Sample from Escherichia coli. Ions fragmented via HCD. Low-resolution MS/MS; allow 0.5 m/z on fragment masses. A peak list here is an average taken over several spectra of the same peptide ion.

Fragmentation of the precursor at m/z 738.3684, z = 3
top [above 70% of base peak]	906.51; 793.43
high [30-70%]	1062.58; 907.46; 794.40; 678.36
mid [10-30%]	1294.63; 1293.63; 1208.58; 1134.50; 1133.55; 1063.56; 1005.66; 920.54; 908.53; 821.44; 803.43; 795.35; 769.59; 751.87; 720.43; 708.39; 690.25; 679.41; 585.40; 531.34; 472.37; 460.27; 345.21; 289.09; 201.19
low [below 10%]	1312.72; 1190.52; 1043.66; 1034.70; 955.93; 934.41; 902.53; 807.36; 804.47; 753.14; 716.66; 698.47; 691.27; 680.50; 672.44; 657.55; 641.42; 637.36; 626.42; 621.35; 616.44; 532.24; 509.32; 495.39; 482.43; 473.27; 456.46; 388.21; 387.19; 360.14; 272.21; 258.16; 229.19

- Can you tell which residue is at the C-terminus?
  Arginine, symbol R.

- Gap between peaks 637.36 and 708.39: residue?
  Subtraction gives 71.03, which matches the residue mass of alanine (A) (71.04).

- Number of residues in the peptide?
  Residues: 21.

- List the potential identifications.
  1. SLGEYSALVC[Carbamidomethyl]AGVIDFADAVR (99%)

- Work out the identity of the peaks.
    201.19 b2
  258.16 b3
  345.21 y3
  387.19 b4
  460.27 y4
  531.34 y5
  637.36 b6
  678.36 y6
  679.41 y6 13C
  690.25 b7-H2O
  691.27 b7-H2O 13C
  708.39 b7
  793.43 y7
  794.40 y7 13C
  803.43 b8-H2O
  804.47 b8-H2O 13C
  821.44 b8
  902.53 b9-H2O
  906.51 y8
  907.46 y8 13C
  920.54 b9
  1005.66 y9
  1062.58 y10
  1133.55 y11 or b11-H2O
  1208.58 b12
  1293.63 y12
  1294.63 y12 13C

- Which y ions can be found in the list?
  y3, y4, y5, y6, y7, y8, y9, y10 and y12.

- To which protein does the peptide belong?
  Malonyl CoA-acyl carrier protein transacylase (fabD, P0AAI9), residues 92 to 112.